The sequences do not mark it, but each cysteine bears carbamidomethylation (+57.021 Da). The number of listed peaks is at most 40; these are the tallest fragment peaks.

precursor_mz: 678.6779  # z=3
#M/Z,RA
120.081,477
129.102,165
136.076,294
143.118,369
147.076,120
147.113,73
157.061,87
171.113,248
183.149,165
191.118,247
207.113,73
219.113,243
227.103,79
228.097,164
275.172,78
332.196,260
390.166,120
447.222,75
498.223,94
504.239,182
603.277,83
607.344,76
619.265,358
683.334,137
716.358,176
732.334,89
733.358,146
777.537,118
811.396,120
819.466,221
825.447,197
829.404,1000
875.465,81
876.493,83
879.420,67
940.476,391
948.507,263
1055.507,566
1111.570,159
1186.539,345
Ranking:
#1 AFLASPEYVNLPIN[Deamidated]GN[Deamidated]GKQ | probable, 95%
PTMs: deamidation on N14 and deamidation on N16 | Formula: C92H140N22O30 | Precursor error: +0.6 ppm | Matched intensity: 47% | Bonds covered: 10 of 18 | From protein: Glutathione S-transferase P (GSTP1, P09211) | Measured neutral mass: 2033.012 Da | Residues the ladder does not order: A1-F2, A4-E7, V9-L11, P12-I13, N16-G17
Interpreted peaks: 829.404 is y8, 120.081 is immonium F, 619.265 is y6, 136.076 is immonium Y, 332.196 is b3, 191.118 is a2, 219.113 is b2, 504.239 is y5, 716.358 is b7, 390.166 is internal PEY, 147.076 is y1, 603.277 is internal PEYVN, 227.103 is internal PE, 275.172 is y2, 447.222 is y4, 879.420 is b8

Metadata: The sample material stems from Homo sapiens. The sample: material: laser-microdissected glomeruli (FFPE kidney biopsy). Protein cleavage by trypsin.